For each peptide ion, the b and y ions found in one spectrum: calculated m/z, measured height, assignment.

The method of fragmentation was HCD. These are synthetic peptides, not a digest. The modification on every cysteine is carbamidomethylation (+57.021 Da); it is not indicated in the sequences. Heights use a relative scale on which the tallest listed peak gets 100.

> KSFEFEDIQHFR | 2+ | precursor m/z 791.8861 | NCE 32
175.119; 38 <y1> / 216.134; 13 <b2> / 322.187; 22 <y2> / 363.203; 7 <b3> /
459.246; 37 <y3> / 492.245; 17 <b4> / 546.267; 13 <y8^2> / 587.305; 35 <y4> /
610.788; 8 <y9^2> / 639.314; 7 <b5> / 684.323; 17 <y10^2> / 700.389; 73 <y5> /
727.839; 17 <y11^2> / 768.356; 10 <b6> / 815.416; 49 <y6> / 883.383; 17 <b7> /
944.458; 60 <y7> / 996.467; 7 <b8> / 1091.527; 100 <y8> / 1124.526; 4 <b9> /
1220.569; 48 <y9> / 1261.585; 5 <b10> / 1367.638; 41 <y10> / 1408.653; 8 <b11> /
1454.670; 77 <y11>

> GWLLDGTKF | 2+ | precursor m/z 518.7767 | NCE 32
166.086; 9 <y1> / 244.108; 100 <b2> / 294.181; 16 <y2> / 357.192; 18 <b3> /
395.229; 3 <y3> / 452.250; 19 <y4> / 470.276; 1 <b4> / 567.277; 30 <y5> /
680.361; 48 <y6> / 793.445; 53 <y7>

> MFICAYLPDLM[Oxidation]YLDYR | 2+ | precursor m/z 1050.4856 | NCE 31
175.119; 6 <y1> / 279.116; 53 <b2> / 338.182; 54 <y2> / 392.200; 18 <b3> /
453.209; 8 <y3> / 552.231; 4 <b4> / 566.293; 4 <y4> / 601.282; 2 <y9^2> /
623.268; 11 <b5> / 729.357; 8 <y5> / 786.331; 15 <b6> / 876.392; 4 <y6> /
899.415; 2 <b7> / 989.476; 15 <y7> / 1104.503; 2 <y8> / 1201.556; 100 <y9> /
1314.640; 20 <y10> / 1477.703; 14 <y11> / 1548.740; 6 <y12> / 1708.771; 2 <y13>

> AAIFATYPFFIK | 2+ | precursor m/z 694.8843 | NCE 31
143.081; 16 <b2> / 147.113; 10 <y1> / 256.166; 76 <b3> / 260.197; 10 <y2> /
403.234; 17 <b4> / 407.265; 17 <y3> / 474.271; 7 <b5> / 554.334; 4 <y4> /
575.319; 3 <b6> / 651.386; 100 <y5> / 814.450; 37 <y6> / 915.497; 65 <y7> /
986.535; 77 <y8> / 1133.603; 77 <y9> / 1246.687; 3 <y10>

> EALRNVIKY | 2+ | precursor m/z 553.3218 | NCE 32
182.081; 9 <y1> / 201.087; 3 <b2> / 310.176; 42 <y2> / 342.195; 6 <b6^2> /
423.260; 2 <y3> / 462.785; 3 <b8^2> / 470.272; 4 <b4> / 488.801; 2 <y8^2> /
584.315; 12 <b5> / 683.383; 56 <b6> / 792.473; 1 <y6> / 796.468; 100 <b7> /
905.557; 2 <y7> / 924.562; 9 <b8>

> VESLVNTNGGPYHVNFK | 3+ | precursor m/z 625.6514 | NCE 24
229.118; 30 <b2> / 294.181; 1 <y2> / 316.150; 6 <b3> / 408.224; 3 <y3> /
429.234; 3 <b4> / 507.293; 2 <y4> / 509.759; 1 <y9^2> / 528.303; 2 <b5> /
566.780; 2 <y10^2> / 617.304; 6 <y11^2> / 644.352; 1 <y5> / 674.326; 27 <y12^2> /
723.860; 35 <y13^2> / 780.402; 11 <y14^2> / 823.918; 100 <y15^2> / 888.439; 17 <y16^2> /
904.468; 2 <y7> / 961.489; 1 <y8> / 1018.510; 3 <y9> / 1132.553; 2 <y10> /
1233.601; 1 <y11> / 1347.644; 1 <y12>

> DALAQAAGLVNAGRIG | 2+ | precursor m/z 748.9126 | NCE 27
187.071; 20 <b2> / 189.123; 3 <y2> / 300.155; 72 <b3> / 345.224; 5 <y3> /
371.193; 46 <b4> / 402.246; 20 <y4> / 473.283; 14 <y5> / 499.251; 17 <b5> /
563.820; 8 <y12^2> / 570.288; 36 <b6> / 587.326; 51 <y6> / 599.339; 7 <y13^2> /
641.325; 19 <b7> / 654.855; 6 <b14^2> / 655.881; 3 <y14^2> / 686.394; 50 <y7> /
698.347; 11 <b8> / 711.397; 2 <b15^2> / 799.478; 19 <y8> / 811.431; 13 <b9> /
856.500; 100 <y9> / 910.499; 8 <b10> / 927.537; 91 <y10> / 998.574; 81 <y11> /
1095.579; 4 <b12> / 1126.633; 48 <y12> / 1197.670; 25 <y13> / 1308.702; 2 <b14>